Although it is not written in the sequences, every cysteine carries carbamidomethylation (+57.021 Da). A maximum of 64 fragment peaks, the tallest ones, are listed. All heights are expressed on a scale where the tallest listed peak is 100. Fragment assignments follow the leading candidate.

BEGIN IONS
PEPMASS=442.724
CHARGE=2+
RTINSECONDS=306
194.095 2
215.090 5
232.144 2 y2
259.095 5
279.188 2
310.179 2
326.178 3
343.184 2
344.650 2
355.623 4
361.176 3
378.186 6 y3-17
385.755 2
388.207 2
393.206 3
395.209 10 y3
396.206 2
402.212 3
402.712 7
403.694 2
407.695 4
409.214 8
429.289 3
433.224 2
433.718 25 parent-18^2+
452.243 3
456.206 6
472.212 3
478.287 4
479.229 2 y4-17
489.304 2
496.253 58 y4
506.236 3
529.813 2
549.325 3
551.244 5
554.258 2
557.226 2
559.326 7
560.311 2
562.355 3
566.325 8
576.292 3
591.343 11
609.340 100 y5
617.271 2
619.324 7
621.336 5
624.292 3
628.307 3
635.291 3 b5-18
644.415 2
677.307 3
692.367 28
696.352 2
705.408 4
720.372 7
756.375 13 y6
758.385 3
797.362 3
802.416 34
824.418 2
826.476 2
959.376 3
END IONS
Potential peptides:
1. QM[Oxidation]LTYGR | good
Elemental formula: C37H61N11O12S
Calculated monoisotopic mass: 883.4222 Da
Cleavages seen: 5 of 6
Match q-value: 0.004
Precursor neutral mass: 883.433 Da
Order not shown by the fragments: G6-R7

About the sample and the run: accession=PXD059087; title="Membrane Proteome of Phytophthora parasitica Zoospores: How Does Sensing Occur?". The biological material was derived from Phytophthora nicotianae. Conditions of this sample: material: zoospore flagella membrane fraction; time: zoospore stage; medium: V8 liquid medium, then 2% water agar for 7 days, zoospores released in water; extract: membrane-enriched (Mem-PER), SDS-PAGE gel band in-gel tryptic digest. The protein sample was treated with trypsin for digestion. Instrument of acquisition: timsTOF Pro.